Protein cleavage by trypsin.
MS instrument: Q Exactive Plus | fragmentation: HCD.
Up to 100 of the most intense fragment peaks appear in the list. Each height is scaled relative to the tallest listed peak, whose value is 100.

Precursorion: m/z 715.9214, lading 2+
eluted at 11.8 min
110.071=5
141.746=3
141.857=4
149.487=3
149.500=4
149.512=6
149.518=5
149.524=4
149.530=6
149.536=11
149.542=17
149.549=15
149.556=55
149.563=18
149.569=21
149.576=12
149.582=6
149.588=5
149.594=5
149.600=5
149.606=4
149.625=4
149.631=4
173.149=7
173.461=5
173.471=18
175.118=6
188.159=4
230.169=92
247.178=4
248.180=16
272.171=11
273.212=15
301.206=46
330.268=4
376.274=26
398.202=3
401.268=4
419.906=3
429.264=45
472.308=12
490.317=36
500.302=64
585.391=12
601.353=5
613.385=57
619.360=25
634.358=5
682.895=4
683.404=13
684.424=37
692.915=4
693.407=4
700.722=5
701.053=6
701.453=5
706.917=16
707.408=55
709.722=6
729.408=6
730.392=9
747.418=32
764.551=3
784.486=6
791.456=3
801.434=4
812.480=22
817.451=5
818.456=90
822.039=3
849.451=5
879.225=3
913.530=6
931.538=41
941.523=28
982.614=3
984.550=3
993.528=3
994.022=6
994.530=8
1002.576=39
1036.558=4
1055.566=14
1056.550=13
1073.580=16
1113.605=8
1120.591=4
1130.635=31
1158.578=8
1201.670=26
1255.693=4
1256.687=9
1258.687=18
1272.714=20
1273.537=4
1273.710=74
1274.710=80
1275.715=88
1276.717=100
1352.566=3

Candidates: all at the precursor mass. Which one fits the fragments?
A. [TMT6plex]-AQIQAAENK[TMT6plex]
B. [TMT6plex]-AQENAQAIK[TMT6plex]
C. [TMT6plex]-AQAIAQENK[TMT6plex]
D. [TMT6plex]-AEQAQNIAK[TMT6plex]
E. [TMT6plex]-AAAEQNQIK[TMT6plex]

Choice C ([TMT6plex]-AQAIAQENK[TMT6plex]).

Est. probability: 0.99
Labelled peaks:
230.169 tag ion
818.456 y5
500.302 b3
613.385 b4
707.408 parent-NH3++
301.206 b1
429.264 b2
931.538 y6
1002.576 y7
684.424 b5
490.317 y2
747.418 y4
1130.635 y8
941.523 b7
376.274 y1
619.360 y3
812.480 b6
706.917 parent-H2O++
273.212 a1
1055.566 b8
472.308 a3
585.391 a4
730.392 y4-NH3
1113.605 y8-NH3
913.530 y6-H2O
784.486 a6
729.408 y4-H2O
601.353 y3-H2O
801.434 y5-NH3
401.268 a2